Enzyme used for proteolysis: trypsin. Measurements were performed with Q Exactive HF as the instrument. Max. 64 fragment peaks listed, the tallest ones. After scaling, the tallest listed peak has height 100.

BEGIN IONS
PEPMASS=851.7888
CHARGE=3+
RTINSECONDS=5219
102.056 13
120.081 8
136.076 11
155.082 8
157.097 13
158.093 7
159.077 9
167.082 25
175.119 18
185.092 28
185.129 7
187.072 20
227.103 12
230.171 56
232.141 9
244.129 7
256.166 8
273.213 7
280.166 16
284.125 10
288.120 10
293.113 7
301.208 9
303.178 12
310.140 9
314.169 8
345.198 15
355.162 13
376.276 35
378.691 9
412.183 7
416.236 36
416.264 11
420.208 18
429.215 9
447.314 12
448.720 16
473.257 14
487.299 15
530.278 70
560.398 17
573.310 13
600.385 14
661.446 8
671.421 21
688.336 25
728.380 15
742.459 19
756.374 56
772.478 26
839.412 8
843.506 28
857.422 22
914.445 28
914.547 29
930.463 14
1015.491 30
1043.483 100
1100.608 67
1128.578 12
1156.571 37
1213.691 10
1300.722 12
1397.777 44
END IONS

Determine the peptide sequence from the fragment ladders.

Charge 3+ and m/z 851.7888 put the neutral mass of the precursor at 2552.345 Da.

y ladder, starting at 19.018 for water plus a proton, read from the C-terminus:
y1 175.119: +156.101 = R
y2 232.141: +57.022 = G
y3 303.178: +71.037 = A
y4 416.264: +113.086 = L/I
y5 487.299: +71.035 = A
y6 600.385: +113.086 = L/I
y7 671.421: +71.036 = A
y8 742.459: +71.038 = A
y9 843.506: +101.047 = T
y10 914.547: +71.041 = A
y 1100.608: +186.061 = a gap (could be W, or A + D, or E + G, in either order)
y 1213.691: +113.083 = L/I
y 1300.722: +87.031 = S
y 1397.777: +97.055 = P
Last y -> MH+ (whole peptide): 1155.57 = residues not identified by this step

Start at 1.007 (a proton) and follow the b series from the N-terminus:
b1 301.208: +300.201 = A with the terminal +229.16
b2 416.236: +115.028 = D
b3 473.257: +57.021 = G
b4 530.278: +57.021 = G
b6 756.374: +226.096 = a gap (could be E + P, in either order)
b7 857.422: +101.048 = T
b8 914.445: +57.023 = G
b9 1043.483: +129.038 = E
b10 1156.571: +113.088 = L/I

These steps get as far as [+229.1629]-ADGG<226.096>TGELPSL<186.061>ATAALALAGR, leaving the gaps open. I and L are not distinguished.

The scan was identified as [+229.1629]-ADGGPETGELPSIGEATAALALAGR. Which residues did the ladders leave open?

226.096 Da is PE, whose residues add up to 226.095.
186.061 Da is GE, whose residues add up to 186.064.
Peptide mass: 2552.329 Da (calculated).

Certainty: secure
Annotation: imm(E) 102.056 | internal GP 155.082 | internal PS-CO 157.097 | y1-NH3 158.093 | internal TG 159.077 | internal PS-H2O 167.082 | y1 175.119 | internal PS 185.092 | internal AL 185.129 | internal GE 187.072 | internal PE 227.103 | tag ion 230.171 | y2 232.141 | internal ATA 244.129 | internal AAL 256.166 | a1 273.213 | internal GPE 284.125 | internal ETG 288.120 | b1 301.208 | y3 303.178 | b2 416.236 | y4 416.264 | b3 473.257 | y5 487.299 | b4 530.278 | y6 600.385 | y7 671.421 | a6 728.380 | y8 742.459 | b6 756.374 | b7-H2O 839.412 | y9 843.506 | b7 857.422 | b8 914.445 | y10 914.547 | a9 1015.491 | b9 1043.483 | y12 1100.608 | a10 1128.578 | b10 1156.571 | y13 1213.691 | y14 1300.722 | y15 1397.777
Probable co-eluting peptide: [+229.1629]-DIDDLELTLAK[+229.1629]/2 at m/z 852.50, with y1 376.276 | y2 447.314 | y3 560.398 | b3 573.310 | y4 661.446 | b4 688.336 | b6 930.463